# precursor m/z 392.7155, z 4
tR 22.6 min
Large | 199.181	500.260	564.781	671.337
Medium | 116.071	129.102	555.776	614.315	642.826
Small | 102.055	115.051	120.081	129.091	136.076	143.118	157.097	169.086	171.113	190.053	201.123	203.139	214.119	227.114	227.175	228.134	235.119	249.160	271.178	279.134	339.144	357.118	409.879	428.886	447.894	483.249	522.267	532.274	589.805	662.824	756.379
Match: IIGGVESRPHSRPY
ID confidence: near certain
Modifications: none; Chemical formula: C69H110N22O20; Calculated mass: 1566.8267 Da; Precursor mass error: +4.0 ppm; Share of listed intensity explained: 86%; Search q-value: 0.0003; Measured neutral mass: 1566.833 Da; Residues whose order the peaks leave open: S7-R8, P9-H10, S11-R12, P13-Y14
Peak identities:
564.781 → y9++
671.337 → y12++
500.260 → y8++
199.181 → a2+
129.102 → internal GV-CO
642.826 → y11++
614.315 → y10++
555.776 → y9-H2O++
447.894 → y12+++
279.134 → y2+
756.379 → y6+
214.119 → internal GGV
409.879 → y10+++
115.051 → internal GG
171.113 → internal IG
428.886 → y11+++
227.175 → b2+
522.267 → y4+
136.076 → imm Y
157.097 → internal GV
102.055 → imm E
662.824 → y12-NH3++
235.119 → internal PH
143.118 → internal IG-CO
228.134 → internal IGG

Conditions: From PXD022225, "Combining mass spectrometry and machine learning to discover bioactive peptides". Species sampled: Mus musculus. Heat-stabilized tissue extracted with 0.5% acetic acid or 6 M urea, 10 kDa MWCO filtration, C8 StageTips, no reduction/alkylation; nano-LC C18 160 min gradient on Q Exactive/QE HF, top6 HCD DDA. The analysis was done without digesting the sample with a protease. Acquired with HCD fragmentation.